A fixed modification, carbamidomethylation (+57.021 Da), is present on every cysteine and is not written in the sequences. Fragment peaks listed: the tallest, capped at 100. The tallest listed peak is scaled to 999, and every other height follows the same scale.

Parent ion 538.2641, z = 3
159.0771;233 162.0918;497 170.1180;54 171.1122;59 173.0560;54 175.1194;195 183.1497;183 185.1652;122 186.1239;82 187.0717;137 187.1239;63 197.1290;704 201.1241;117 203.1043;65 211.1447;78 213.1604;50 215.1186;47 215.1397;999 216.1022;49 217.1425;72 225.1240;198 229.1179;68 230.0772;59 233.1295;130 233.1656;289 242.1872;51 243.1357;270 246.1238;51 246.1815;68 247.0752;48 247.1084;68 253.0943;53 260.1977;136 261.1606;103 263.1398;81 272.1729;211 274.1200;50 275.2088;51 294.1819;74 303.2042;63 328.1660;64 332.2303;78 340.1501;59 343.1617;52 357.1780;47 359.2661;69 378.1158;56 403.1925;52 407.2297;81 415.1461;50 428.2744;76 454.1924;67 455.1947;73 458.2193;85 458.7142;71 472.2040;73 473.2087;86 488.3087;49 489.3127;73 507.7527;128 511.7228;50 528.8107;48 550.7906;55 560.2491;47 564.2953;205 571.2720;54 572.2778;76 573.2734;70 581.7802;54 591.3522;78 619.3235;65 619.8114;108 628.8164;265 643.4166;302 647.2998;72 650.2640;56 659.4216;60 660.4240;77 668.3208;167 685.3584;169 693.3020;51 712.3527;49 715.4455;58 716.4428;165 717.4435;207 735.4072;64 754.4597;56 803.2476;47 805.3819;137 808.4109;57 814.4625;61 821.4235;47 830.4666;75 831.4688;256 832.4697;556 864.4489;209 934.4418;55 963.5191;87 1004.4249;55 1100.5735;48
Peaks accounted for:
162.0918,a1
233.1295,a2
246.1815,y2
511.7228,b9^2
550.7906,y10^2
560.2491,b10^2
591.3522,y5
619.3235,y11^2
650.2640,b5
668.3208,y12-NH3^2
712.3527,y13^2
735.4072,y7
864.4489,y8
963.5191,y9
1004.4249,b9-H2O
1100.5735,y10
Proposed peptide: (+42.01)-FADHHVEGSPFTVK [speculative, 35%]
Precursor neutral mass: 1611.770 Da

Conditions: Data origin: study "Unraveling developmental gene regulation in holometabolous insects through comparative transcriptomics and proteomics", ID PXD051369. The sample was taken from Bombyx mori. Sample conditions: material: whole animal; time: pupa, day 3 post-pupation; stage: pupa. The proteins underwent trypsin digestion. Measured on Orbitrap Exploris 480 (HCD).